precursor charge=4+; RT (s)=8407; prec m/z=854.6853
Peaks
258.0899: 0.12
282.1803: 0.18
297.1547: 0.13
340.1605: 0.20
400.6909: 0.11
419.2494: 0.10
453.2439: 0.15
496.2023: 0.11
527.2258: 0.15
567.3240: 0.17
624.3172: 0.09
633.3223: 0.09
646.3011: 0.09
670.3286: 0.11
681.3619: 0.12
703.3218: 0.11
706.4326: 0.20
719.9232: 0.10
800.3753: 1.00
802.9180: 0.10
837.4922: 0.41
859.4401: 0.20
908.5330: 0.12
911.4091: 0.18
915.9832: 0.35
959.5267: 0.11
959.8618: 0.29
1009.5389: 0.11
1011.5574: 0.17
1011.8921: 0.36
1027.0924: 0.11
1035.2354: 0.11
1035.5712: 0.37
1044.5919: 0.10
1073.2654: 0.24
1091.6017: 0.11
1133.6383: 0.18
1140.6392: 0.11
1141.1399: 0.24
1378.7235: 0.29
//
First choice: LGQHAYPIHFTIPQNLPC[+57.0215]SVTLQPGPEDTGK
Certainty: 90%
Mods: carbamidomethylation on C18; Elemental formula: C153H235N41O46S; Intensity explained: 41%; Observed mass: 3414.712 Da
Fragment matches: 340.1605 int PQN, 400.6909 y8^2, 453.2439 int IPQN, 496.2023 int PGPED, 624.3172 b11-18^2, 633.3223 b11^2, 646.3011 y6, 670.3286 b6, 703.3218 y7, 800.3753 y8, 859.4401 b15^2, 911.4091 y9-17, 915.9832 b16^2, 1378.7235 b12

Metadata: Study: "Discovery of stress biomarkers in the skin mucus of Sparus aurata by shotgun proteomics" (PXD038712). organism=Sparus aurata. Experimental condition: material: skin mucus; treatment: repeated net-handling. The digesting enzyme was trypsin. Measurements were performed with Q Exactive as the instrument.